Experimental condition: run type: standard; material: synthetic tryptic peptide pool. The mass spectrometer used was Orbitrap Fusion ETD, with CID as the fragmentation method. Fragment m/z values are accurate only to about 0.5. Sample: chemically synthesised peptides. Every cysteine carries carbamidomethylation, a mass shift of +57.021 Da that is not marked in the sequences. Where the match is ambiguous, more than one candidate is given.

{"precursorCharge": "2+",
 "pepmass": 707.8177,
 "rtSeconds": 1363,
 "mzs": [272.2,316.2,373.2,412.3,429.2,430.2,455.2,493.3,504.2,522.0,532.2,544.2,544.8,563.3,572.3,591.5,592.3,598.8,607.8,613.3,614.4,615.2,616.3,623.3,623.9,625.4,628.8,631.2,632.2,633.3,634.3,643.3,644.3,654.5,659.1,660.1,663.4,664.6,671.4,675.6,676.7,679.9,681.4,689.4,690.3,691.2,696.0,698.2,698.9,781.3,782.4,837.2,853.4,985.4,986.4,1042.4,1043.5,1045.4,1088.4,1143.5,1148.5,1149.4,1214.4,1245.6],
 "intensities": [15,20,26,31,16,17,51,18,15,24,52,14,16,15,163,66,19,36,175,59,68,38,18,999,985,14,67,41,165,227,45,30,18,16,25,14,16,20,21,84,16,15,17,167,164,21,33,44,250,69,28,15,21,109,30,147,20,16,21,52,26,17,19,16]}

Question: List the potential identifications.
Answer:
- SLATGPEQSDICH: very strong

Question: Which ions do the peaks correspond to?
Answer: 316.2 y(2), 373.2 b(4), 412.3 b(5)-H2O, 522.0 y(9)^2+, 572.3 y(10)^2+, 607.8 y(11)^2+, 613.3 y(5)-H2O, 631.2 y(5), 664.6 y(12)^2+, 698.9 precursor-H2O^2+, 853.4 b(9)-H2O, 985.4 y(8), 1042.4 y(9), 1043.5 y(9) 13C, 1143.5 y(10)

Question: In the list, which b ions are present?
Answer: b4.